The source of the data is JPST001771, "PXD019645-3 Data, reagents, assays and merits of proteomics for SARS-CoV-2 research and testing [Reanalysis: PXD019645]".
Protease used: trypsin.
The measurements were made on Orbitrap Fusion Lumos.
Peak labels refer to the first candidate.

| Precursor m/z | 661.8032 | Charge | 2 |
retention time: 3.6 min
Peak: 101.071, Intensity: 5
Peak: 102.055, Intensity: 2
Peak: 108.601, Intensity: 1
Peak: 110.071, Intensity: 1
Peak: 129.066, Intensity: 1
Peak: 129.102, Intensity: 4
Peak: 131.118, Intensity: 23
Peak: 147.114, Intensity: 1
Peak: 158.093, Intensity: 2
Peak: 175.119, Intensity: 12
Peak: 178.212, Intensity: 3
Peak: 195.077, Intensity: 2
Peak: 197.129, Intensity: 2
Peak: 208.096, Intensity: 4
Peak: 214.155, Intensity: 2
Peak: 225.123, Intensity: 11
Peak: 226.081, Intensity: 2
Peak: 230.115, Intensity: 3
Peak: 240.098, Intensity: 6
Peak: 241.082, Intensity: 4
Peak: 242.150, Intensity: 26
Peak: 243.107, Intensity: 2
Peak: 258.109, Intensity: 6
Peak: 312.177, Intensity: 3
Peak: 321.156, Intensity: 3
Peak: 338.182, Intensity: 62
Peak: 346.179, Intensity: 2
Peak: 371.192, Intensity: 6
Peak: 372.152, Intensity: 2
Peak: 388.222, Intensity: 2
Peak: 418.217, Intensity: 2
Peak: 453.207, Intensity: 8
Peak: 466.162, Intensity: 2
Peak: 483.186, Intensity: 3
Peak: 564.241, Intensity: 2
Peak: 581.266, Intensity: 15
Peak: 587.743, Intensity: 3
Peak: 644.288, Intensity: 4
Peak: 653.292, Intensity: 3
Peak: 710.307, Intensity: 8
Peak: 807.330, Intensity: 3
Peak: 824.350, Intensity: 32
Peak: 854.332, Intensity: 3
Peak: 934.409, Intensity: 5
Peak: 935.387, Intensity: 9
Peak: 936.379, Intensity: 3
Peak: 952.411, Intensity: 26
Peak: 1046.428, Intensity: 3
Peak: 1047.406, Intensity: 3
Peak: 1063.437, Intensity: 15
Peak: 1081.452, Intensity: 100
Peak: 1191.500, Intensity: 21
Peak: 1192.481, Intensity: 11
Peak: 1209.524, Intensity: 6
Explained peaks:
101.071: Imm-Q
102.055: Imm-E
158.093: y1-17
175.119: y1
214.155: a2
225.123: b2-17
230.115: internal QE-28
240.098: internal QE-18
242.150: b2
243.107: internal QN
258.109: internal QE
321.156: y2-17
338.182: y2
371.192: b3
372.152: internal EQN
453.207: y3
564.241: y4-17
581.266: y4
653.292: precursor-17^2
710.307: y5
807.330: y6-17
824.350: y6
934.409: y7-18
935.387: y7-17
952.411: y7
1063.437: y8-18
1081.452: y8
1191.500: y9-18
1192.481: y9-17
1209.524: y9
Ranked matches:
* IQEQNEQDYR [99%]
Precursor error: +1.5 ppm | Intensity explained: 84% | Bonds covered: 9 of 9 | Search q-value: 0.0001 | Measured neutral mass: 1321.592 Da | Order not shown by the fragments: none